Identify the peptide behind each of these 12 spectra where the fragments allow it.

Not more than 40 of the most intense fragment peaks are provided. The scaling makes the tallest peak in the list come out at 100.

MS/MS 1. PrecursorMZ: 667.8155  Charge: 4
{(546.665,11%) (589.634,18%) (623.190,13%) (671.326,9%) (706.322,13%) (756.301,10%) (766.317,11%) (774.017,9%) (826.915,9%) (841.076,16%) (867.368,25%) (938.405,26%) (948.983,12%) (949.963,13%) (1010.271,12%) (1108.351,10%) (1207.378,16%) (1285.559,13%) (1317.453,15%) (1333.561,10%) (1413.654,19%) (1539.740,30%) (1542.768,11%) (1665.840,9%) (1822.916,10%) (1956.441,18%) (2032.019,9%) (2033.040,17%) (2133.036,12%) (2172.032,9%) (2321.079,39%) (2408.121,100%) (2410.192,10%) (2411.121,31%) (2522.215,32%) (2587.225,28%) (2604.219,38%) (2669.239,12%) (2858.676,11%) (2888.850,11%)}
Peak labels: nothing assigned
Ranked matches: unknown

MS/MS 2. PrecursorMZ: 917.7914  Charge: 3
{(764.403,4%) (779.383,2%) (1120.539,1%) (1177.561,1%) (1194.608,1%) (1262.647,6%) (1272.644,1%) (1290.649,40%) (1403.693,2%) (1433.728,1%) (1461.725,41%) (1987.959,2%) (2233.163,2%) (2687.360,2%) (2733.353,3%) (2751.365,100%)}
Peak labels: nothing assigned
Ranked matches: none found

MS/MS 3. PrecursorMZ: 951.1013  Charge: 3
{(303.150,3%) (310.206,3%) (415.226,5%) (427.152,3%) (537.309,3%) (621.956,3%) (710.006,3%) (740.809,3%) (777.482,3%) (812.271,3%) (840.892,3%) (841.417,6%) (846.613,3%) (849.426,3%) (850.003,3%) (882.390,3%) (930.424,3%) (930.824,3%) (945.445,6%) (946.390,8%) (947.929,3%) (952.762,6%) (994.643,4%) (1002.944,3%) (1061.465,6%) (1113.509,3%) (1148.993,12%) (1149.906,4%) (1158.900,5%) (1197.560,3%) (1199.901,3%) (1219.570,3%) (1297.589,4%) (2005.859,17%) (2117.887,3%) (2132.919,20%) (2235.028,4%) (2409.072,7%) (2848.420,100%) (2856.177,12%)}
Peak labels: nothing assigned
Ranked matches: no confident match

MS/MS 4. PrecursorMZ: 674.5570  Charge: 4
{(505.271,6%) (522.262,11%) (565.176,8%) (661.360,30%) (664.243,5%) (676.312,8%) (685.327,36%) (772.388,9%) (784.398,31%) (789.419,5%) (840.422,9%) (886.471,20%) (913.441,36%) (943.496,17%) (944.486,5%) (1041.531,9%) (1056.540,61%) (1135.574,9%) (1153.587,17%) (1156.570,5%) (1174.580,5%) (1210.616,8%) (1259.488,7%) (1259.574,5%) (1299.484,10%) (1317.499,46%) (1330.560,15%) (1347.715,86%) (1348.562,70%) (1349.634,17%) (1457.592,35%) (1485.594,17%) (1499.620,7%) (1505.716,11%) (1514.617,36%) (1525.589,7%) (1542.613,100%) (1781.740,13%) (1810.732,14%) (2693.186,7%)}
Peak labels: nothing assigned
Ranked matches: none found

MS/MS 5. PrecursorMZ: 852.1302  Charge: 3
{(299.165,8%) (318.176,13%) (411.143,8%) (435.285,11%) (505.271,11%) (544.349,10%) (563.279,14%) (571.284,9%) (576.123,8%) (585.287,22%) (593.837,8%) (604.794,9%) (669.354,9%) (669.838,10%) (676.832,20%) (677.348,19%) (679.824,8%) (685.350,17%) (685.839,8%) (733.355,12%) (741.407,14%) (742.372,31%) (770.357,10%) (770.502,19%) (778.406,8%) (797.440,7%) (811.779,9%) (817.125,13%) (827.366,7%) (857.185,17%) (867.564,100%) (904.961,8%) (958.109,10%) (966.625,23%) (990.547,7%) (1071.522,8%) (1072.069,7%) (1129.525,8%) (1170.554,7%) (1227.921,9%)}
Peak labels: nothing assigned
Ranked matches: no peptide assigned

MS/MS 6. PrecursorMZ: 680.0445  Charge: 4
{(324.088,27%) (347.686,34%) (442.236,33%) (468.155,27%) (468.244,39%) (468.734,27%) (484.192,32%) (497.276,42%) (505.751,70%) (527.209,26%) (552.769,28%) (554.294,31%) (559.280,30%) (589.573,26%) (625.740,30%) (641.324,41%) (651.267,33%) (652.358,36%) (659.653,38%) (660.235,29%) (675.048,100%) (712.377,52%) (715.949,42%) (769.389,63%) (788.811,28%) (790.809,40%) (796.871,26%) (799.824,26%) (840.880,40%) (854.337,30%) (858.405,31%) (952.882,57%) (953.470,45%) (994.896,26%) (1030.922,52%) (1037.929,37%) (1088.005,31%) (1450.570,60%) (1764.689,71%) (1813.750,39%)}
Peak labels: nothing assigned
Ranked matches: unassigned

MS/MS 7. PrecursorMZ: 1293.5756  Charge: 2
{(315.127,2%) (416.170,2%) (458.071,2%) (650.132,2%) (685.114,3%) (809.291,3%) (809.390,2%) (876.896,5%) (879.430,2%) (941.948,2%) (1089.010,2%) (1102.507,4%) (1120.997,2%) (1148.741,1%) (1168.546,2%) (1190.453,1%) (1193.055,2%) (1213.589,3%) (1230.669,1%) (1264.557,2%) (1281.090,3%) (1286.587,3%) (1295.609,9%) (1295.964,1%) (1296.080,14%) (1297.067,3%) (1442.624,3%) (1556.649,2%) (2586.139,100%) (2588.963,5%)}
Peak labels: nothing assigned
Ranked matches: unidentified

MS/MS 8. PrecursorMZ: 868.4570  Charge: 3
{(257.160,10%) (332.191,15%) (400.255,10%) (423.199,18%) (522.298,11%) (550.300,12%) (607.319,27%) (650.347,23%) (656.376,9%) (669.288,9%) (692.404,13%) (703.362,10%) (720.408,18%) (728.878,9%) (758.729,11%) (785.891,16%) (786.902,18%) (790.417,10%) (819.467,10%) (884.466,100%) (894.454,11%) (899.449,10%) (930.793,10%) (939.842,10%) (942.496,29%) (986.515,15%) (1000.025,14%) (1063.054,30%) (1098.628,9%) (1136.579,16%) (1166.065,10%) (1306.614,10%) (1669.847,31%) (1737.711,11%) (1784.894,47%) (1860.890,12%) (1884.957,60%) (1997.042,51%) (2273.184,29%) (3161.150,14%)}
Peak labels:
607.319 → y5
720.408 → y6
257.160 → b3
942.496 → b18^2
986.515 → y18-18^2
Ranked matches:
#1 KGAKQTLQDSFLLDPGSPLSFPTR, probability 0.50
#2 another sequence or form, probability 0.50

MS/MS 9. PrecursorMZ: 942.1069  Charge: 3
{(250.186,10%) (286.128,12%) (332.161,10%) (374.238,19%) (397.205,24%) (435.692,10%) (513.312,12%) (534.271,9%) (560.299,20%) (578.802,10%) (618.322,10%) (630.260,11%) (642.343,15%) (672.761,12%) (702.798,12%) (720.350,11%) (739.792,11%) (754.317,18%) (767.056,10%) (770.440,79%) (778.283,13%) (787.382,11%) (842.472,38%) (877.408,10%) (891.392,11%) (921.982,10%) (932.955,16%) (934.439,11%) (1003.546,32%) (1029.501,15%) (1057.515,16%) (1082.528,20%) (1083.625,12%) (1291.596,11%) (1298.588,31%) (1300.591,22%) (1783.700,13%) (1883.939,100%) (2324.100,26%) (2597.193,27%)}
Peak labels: nothing assigned
Ranked matches: unassigned

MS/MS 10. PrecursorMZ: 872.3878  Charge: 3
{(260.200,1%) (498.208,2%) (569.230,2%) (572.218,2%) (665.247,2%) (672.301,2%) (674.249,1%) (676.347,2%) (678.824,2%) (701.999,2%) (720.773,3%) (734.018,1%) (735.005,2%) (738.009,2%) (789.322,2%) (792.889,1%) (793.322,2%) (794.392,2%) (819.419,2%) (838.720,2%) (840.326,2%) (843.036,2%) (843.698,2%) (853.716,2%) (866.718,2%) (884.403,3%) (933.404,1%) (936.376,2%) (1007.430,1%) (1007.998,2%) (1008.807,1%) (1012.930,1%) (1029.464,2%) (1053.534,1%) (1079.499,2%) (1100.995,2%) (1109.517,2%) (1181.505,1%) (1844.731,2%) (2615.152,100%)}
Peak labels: nothing assigned
Ranked matches: not identified

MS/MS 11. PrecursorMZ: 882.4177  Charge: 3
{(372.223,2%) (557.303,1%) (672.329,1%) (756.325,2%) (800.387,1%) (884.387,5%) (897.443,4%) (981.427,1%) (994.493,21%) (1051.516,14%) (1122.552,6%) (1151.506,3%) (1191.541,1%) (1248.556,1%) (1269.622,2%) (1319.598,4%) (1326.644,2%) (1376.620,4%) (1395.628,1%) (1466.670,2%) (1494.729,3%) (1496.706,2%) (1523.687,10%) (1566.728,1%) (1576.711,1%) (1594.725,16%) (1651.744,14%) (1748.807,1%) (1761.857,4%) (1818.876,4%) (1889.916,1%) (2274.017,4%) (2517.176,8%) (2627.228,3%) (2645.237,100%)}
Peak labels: nothing assigned
Ranked matches: no confident match

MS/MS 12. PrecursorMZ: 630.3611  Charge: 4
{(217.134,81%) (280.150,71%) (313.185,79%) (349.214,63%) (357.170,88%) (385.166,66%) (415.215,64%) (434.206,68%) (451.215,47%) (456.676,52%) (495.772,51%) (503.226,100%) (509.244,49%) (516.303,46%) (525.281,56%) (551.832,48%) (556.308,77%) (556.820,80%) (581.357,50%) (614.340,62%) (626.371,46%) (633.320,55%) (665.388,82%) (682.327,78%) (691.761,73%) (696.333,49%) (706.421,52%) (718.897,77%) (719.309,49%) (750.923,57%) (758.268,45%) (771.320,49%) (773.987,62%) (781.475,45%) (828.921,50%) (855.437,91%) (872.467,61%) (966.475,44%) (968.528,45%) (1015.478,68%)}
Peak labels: nothing assigned
Ranked matches: unknown

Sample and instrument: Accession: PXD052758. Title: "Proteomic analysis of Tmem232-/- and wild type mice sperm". The sample derives from Mus musculus. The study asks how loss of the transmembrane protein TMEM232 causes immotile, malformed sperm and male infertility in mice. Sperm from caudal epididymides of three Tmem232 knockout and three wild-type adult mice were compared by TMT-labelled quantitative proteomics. The peptides result from digestion with trypsin. For these measurements the instrument was timsTOF Pro. Where isotope peaks gave a fragment's charge, it was converted to its singly charged m/z.